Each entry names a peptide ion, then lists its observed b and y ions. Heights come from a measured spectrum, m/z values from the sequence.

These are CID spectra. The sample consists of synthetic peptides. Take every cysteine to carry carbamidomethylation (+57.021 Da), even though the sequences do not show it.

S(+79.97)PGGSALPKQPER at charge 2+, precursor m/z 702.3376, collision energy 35
401.214 [8] y3
469.775 [1] y8++
502.234 [14] b10++
513.291 [1] y9++
529.273 [4] y4
541.801 [12] y10++
570.312 [67] y11++
618.838 [100] y12++
650.255 [1] b7
754.421 [25] y6
867.505 [4] y7
875.402 [1] b9
938.542 [2] y8
1003.461 [2] b10
1082.595 [2] y10

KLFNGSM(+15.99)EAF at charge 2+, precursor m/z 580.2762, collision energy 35
166.086 [8] y1
237.123 [6] y2
242.186 [2] b2
366.166 [2] y3
389.255 [12] b3
397.697 [3] b7++
462.218 [15] b8++
497.737 [100] b9++
503.298 [6] b4
513.201 [5] y4
560.319 [9] b5
600.233 [2] y5
647.351 [4] b6
657.255 [3] y6
771.298 [8] y7
794.387 [7] b7
918.366 [9] y8
923.429 [14] b8
994.466 [50] b9

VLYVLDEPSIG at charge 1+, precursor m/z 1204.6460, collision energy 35
588.376 [4] b5
617.278 [1] y6
703.403 [4] b6
730.362 [4] y7
829.430 [4] y8
832.445 [80] b7
929.498 [4] b8
992.494 [4] y9
1016.530 [16] b9
1129.614 [100] b10